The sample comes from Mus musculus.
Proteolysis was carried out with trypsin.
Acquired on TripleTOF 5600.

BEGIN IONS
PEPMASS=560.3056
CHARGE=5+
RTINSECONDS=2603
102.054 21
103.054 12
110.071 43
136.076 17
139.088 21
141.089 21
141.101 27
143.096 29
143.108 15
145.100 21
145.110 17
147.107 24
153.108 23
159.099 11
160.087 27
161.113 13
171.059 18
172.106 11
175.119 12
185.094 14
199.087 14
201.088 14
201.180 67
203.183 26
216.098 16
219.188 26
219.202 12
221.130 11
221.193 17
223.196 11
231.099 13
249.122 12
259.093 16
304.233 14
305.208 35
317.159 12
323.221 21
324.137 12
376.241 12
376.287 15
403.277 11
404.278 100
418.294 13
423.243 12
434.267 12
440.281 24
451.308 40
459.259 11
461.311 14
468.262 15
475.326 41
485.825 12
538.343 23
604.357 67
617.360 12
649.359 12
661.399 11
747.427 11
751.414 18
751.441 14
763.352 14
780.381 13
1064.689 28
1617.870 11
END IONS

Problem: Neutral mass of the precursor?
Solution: 2796.492 Da. Working: subtract the proton mass 1.00728 from the m/z, then multiply by 5.

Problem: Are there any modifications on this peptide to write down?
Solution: Reportable modification: yes; an iTRAQ 8-plex tag on the N-terminus, an iTRAQ 8-plex tag on K14 and an iTRAQ 8-plex tag on K16.

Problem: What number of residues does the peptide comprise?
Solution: Peptide length = 16 residues.

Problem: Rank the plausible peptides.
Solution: (+304.21)-VAEFTTNLMEEEEK(+304.21)SK(+304.21) (prob. 0.99)

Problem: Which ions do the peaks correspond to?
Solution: 538.343 is y2, 485.825 is y3 2+, 1617.870 is y8, 649.359 is y11 3+, 404.278 is b1, 475.326 is b2, 604.357 is b3, 751.441 is b4, 376.287 is a1, 102.054 is imm E

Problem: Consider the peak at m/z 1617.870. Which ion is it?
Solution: Identity of m/z 1617.870: y8 - the last 8 residues (MEEEEKSK), charge 1+.

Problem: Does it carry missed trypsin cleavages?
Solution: After K14; 1 in total.